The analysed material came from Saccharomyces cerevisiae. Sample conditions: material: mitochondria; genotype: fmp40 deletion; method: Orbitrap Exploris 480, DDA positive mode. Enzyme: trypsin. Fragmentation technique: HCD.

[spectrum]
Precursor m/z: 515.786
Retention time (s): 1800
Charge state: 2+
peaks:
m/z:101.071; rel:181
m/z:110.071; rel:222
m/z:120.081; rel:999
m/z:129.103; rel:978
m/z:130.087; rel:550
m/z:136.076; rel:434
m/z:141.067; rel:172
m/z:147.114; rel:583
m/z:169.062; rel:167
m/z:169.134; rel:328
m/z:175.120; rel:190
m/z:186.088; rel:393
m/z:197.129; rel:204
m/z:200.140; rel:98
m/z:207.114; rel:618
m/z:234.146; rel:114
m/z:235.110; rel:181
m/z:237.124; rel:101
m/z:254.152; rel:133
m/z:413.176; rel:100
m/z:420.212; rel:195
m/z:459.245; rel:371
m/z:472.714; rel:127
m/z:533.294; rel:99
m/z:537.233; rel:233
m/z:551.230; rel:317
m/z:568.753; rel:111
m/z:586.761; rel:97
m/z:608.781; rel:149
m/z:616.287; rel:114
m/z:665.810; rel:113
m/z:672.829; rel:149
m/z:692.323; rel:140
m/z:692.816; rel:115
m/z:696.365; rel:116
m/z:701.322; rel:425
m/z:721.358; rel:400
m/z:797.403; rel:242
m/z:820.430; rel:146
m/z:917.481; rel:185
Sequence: IPVNEMISK
Probability correct: 0.99
Modified residues: none; Share of listed intensity explained: 31%; Protein match: Mitochondrial-processing peptidase subunit alpha (MAS2, P11914); Residues: 403-411; Taxon: Saccharomyces cerevisiae
Annotated peaks: y1-H2O (129.103) | y1 (147.114) | y1-NH3 (130.087) | y6 (721.358) | y8++ (459.245) | y8 (917.481) | y7 (820.430) | y2 (234.146)